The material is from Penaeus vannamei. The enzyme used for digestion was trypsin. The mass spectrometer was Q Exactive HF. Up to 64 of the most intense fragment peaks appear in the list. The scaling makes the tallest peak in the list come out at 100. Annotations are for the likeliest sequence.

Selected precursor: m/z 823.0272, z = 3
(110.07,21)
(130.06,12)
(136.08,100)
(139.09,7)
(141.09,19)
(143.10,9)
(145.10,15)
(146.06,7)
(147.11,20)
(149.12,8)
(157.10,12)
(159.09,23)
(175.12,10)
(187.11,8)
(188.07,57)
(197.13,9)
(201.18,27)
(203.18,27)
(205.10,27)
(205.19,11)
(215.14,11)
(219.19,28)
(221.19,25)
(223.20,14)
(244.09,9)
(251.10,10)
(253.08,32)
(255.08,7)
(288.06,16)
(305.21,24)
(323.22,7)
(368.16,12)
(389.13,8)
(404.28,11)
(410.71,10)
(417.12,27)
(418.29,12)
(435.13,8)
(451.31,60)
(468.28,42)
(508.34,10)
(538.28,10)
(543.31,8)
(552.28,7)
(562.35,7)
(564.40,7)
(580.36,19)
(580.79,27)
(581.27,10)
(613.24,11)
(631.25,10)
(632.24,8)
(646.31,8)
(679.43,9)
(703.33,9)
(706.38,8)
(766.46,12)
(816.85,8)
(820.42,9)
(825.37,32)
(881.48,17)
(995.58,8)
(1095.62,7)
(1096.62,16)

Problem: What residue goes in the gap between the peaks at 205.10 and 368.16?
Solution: Observed 163.06, residue mass 163.06, matched to tyrosine (Y).

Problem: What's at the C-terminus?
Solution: Tryptophan [W].

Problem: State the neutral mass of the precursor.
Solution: Neutral mass: 2466.060 Da; formula: (m/z − 1.00728) × 3.

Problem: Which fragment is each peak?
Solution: 205.10 y(1), 368.16 y(2), 543.31 b(2), 706.38 b(3), 820.42 b(5), 410.71 b(5)^2, 552.28 b(7)^2, 580.79 b(8)^2, 646.31 b(9)^2, 703.33 b(10)^2, 825.37 b(12)^2, 816.85 b(12)-17^2, 110.07 imm H, 136.08 imm Y, 159.09 imm W

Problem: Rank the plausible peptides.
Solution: [+304.2054]-THYGGPWGMNEDYATDYW
Confidence: 99%

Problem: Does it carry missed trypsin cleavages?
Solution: No, none.

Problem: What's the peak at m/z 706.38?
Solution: m/z 706.38 corresponds to b(3), i.e. the first 3 residues (THY), charge 1+.

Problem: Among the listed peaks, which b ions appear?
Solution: b2, b3, b5, b7, b8, b9, b10 and b12.

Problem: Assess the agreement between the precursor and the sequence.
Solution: The error is +2.8 ppm relative to the theoretical m/z of 823.0249.